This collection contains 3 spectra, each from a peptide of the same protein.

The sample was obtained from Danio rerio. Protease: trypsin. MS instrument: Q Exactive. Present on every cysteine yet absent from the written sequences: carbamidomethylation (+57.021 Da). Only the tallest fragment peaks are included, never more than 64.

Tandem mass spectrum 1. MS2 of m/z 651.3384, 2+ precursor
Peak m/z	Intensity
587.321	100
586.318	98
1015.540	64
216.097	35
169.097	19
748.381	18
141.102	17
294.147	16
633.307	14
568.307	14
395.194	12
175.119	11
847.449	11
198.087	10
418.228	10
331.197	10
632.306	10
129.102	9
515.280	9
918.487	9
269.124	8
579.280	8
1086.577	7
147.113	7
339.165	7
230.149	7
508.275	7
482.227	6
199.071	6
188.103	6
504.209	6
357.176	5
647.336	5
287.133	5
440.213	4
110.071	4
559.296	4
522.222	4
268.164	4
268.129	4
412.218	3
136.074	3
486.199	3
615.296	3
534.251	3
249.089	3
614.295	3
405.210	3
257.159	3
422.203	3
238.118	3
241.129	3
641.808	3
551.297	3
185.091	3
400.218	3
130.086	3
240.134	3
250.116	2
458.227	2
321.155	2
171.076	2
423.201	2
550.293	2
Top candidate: NTAPAVTIETER 99%
Assignments: 175.119 -> y1, 405.210 -> y3, 534.251 -> y4, 647.336 -> y5, 748.381 -> y6, 847.449 -> y7, 918.487 -> y8, 1015.540 -> y9, 508.275 -> y9²⁺, 1086.577 -> y10, 216.097 -> b2, 287.133 -> b3, 198.087 -> b2-H2O, 199.071 -> b2-NH3, 269.124 -> b3-H2O, 188.103 -> a2, 240.134 -> int APA, 268.164 -> int PAV

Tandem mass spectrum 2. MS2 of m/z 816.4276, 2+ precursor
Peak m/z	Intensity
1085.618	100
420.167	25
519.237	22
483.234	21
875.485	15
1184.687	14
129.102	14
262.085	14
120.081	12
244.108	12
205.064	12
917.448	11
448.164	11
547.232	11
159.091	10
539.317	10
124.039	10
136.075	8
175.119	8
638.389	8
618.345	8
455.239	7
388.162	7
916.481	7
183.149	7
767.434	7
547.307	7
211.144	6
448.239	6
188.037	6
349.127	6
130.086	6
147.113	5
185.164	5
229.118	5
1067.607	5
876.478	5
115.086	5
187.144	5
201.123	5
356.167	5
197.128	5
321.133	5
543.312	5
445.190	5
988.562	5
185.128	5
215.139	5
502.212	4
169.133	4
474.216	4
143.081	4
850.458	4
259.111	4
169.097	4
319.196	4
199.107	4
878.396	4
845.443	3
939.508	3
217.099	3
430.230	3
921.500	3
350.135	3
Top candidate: GM(ox)GWVPIGSLAVETAK 99%
Assignments: 147.113 -> y1, 319.196 -> y3, 448.239 -> y4, 547.307 -> y5, 618.345 -> y6, 875.485 -> y9, 988.562 -> y10, 1085.618 -> y11, 543.312 -> y11²⁺, 1184.687 -> y12, 205.064 -> b2, 262.085 -> b3, 448.164 -> b4, 547.232 -> b5, 129.102 -> y1-H2O, 130.086 -> y1-NH3, 201.123 -> y2-NH3, 430.230 -> y4-H2O, 1067.607 -> y11-H2O, 483.234 -> b5-CH4SO, 420.167 -> a4, 519.237 -> a5, 169.133 -> int VP-CO, 183.149 -> int PI-CO, 185.128 -> int LA, 197.128 -> int VP, 211.144 -> int PI, 229.118 -> int VE, 244.108 -> int GW, 539.317 -> int PIGSLA, 159.091 -> imm. W

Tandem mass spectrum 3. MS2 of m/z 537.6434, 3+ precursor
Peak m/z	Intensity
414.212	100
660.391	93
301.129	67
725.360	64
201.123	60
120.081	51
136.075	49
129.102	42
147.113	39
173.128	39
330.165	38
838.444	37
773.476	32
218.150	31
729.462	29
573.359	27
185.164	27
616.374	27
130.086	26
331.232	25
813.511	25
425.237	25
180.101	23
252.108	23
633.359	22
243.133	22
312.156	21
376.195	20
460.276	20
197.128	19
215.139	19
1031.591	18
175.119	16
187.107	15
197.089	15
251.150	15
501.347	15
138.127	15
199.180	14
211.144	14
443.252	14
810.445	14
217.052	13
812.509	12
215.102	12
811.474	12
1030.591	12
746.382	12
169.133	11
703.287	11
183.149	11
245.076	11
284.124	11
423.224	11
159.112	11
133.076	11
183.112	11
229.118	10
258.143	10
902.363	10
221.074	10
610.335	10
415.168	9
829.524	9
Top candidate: YHLPVDLLSLELAK 99%
Assignments: 147.113 -> y1, 218.150 -> y2, 331.232 -> y3, 460.276 -> y4, 573.359 -> y5, 660.391 -> y6, 773.476 -> y7, 301.129 -> b2, 414.212 -> b3, 610.335 -> b5, 725.360 -> b6, 838.444 -> b7, 129.102 -> y1-H2O, 130.086 -> y1-NH3, 201.123 -> y2-NH3, 443.252 -> y4-NH3, 810.445 -> a7, 169.133 -> int PV-CO, 183.149 -> int LP-CO, 187.107 -> int VD-CO, 197.128 -> int PV, 211.144 -> int LP, 215.102 -> int VD, 215.139 -> int LE-CO, 229.118 -> int DL, 243.133 -> int LE, 251.150 -> int HL, 312.156 -> int PVD, 330.165 -> int SLE, 425.237 -> int LPVD, 136.075 -> imm. Y

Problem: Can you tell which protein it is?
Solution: Nebulin isoform X1 (neb, A0AC58GGB3).